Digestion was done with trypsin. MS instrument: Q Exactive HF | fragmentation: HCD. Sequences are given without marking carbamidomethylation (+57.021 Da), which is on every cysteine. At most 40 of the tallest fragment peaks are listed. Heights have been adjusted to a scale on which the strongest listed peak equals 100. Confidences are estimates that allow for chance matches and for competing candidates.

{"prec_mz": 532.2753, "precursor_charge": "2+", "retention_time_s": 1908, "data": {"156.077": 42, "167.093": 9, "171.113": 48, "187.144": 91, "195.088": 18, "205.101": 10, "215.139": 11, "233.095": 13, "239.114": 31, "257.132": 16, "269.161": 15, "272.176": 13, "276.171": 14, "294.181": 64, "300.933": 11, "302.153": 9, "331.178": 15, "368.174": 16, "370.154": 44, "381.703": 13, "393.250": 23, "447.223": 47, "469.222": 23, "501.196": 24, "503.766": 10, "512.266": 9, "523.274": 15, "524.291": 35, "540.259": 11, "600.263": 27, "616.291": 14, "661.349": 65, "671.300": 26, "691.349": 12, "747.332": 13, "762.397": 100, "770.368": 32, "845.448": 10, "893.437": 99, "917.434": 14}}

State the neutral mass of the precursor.
1062.536 Da, the result of (m/z minus 1.00728) times 2.

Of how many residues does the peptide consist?
9 residues long.

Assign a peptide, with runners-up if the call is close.
  GLMTHMVFK (near certain, 99%)

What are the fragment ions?
mz,ion
294.18,y_2
393.25,y_3
524.29,y_4
661.35,y_5
331.18,y_5(2+)
762.40,y_6
381.70,y_6(2+)
893.44,y_7
447.22,y_7(2+)
503.77,y_8(2+)
171.11,b_2
302.15,b_3
540.26,b_5
671.30,b_6
770.37,b_7
917.43,b_8
276.17,y_2-H2O
512.27,a_5
523.27,prec-H2O(2+)
205.10,internal MT-CO
233.10,internal MT
239.11,internal TH
368.17,internal HMV
370.15,internal MTH
469.22,internal THMV
501.20,internal MTHM

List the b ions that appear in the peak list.
b2, b3, b5, b6, b7 and b8.

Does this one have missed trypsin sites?
Zero missed sites.

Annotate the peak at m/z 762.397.
m/z 762.397 is identified as y_6, representing the last 6 residues (THMVFK), charge 1+.

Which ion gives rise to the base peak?
Peak m/z 762.397 -> y_6: the last 6 residues (THMVFK), charge 1+.